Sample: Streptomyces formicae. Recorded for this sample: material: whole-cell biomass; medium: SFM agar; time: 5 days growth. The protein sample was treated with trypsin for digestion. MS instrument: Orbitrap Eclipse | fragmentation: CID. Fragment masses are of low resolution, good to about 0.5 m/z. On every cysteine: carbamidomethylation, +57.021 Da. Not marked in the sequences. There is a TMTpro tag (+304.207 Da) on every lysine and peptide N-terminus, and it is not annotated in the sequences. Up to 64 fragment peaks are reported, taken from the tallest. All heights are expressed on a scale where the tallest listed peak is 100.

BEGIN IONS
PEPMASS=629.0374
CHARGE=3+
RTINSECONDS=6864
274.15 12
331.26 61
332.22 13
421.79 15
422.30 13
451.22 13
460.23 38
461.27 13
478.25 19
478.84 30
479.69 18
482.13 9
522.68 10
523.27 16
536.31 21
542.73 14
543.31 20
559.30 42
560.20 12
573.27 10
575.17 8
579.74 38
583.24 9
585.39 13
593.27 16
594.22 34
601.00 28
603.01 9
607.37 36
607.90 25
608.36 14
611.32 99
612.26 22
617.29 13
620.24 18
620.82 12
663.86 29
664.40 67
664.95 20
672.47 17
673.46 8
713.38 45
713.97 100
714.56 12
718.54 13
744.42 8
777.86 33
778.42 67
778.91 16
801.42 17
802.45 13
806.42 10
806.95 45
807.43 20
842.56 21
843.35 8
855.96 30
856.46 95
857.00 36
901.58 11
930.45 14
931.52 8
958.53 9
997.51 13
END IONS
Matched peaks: {"274.15": "y2 +VR", "331.26": "y3 +G", "460.23": "y4 +E", "559.30": "y5 +V", "672.47": "y6 +I", "801.42": "y7 +E", "930.45": "y8 +E", "522.68": "y9^2+ +L", "842.56": "b5", "607.37": "b8^2+ +LEE", "663.86": "b9^2+ +I", "713.38": "b10^2+ +V", "778.42": "b11^2+ +E", "806.95": "b12^2+ +G", "856.46": "b13^2+ +V", "461.27": "y4 M+1", "560.20": "y5 M+1", "673.46": "y6 M+1", "931.52": "y8 M+1"}
Hits: {"LPVEVLEEIVEGVR": "fairly high, 90%"}
Mods: only the fixed ones
Formula: C79[13C]7H146N18[15N]2O26
Precursor mass error: +0.6 ppm
Share of listed intensity explained: 37%
Cleavages seen: 9 of 13
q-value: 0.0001
Source protein: Putative ATP/GTP binding protein (KY5_3769c, A0A291QBC7)
Residues: 318-331